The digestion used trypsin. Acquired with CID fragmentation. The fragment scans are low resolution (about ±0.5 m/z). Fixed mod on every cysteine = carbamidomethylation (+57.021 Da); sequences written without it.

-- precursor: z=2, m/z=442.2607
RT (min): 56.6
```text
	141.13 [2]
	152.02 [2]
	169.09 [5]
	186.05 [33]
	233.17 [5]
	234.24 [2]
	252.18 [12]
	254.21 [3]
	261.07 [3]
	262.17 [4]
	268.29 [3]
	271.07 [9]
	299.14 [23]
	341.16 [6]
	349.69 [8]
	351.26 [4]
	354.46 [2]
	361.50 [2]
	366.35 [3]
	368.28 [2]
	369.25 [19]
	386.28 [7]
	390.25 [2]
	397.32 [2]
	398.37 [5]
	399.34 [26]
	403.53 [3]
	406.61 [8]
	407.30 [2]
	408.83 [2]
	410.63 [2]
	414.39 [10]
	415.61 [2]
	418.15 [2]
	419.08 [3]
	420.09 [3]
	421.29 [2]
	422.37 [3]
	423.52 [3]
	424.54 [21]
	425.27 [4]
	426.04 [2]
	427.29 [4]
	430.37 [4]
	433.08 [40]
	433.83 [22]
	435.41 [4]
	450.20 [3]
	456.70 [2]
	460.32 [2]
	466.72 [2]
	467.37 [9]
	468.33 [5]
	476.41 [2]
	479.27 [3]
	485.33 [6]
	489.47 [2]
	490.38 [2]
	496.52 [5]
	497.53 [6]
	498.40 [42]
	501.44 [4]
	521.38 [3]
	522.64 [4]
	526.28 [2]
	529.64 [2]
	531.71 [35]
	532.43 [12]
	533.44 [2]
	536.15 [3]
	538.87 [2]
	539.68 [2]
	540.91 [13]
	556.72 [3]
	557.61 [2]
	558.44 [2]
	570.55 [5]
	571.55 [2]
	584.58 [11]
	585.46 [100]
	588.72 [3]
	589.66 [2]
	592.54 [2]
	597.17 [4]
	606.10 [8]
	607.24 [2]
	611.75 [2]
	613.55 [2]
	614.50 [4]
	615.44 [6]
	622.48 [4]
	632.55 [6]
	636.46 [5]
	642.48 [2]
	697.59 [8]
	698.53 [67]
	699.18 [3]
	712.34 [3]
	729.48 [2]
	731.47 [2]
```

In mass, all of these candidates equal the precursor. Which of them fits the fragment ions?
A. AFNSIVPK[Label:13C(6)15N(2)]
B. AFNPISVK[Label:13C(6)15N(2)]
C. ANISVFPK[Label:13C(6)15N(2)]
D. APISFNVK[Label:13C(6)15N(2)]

ANISVFPK[Label:13C(6)15N(2)], choice C. Matched b and y ions per candidate: 8 for A, 5 for B, 13 for C and 6 for D.

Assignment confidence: firm, 99%
Fragment assignments:
| m/z | ion |
|---|---|
| 169.09 | b2-NH3+ |
| 186.05 | b2+ |
| 252.18 | y2+ |
| 299.14 | b3+ |
| 368.28 | b4-H2O+ |
| 369.25 | b4-NH3+ |
| 386.28 | b4+ |
| 399.34 | y3+ |
| 433.08 | p-H2O++ |
| 467.37 | b5-H2O+ |
| 485.33 | b5+ |
| 498.40 | y4+ |
| 585.46 | y5+ |
| 614.50 | b6-H2O+ |
| 698.53 | y6+ |
| 729.48 | b7+ |